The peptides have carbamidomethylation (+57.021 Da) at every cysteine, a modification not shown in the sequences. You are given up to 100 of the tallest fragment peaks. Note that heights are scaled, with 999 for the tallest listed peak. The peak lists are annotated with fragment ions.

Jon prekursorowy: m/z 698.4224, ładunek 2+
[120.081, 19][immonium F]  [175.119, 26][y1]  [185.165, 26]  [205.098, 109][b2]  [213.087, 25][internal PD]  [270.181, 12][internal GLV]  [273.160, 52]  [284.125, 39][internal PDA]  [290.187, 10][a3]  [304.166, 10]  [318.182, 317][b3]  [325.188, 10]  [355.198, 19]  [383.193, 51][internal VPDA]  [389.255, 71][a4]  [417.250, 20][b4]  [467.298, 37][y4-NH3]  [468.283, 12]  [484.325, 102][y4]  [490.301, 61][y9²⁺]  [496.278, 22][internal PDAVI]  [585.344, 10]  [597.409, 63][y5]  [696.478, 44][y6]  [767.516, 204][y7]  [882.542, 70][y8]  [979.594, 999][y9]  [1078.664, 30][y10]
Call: FGLVPDAVIPLVR 99%
Mods: none
Calculated monoisotopic mass: 1394.8286 Da
Error: +1.2 ppm
Matched intensity: 94%
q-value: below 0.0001
Observed mass: 1394.830 Da

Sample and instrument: Source species: Moorella thermoacetica ATCC 39073. The sample: strain: ATCC 39073. The proteins underwent trypsin digestion. For these measurements the instrument was Orbitrap Fusion Lumos and fragmentation was done by HCD.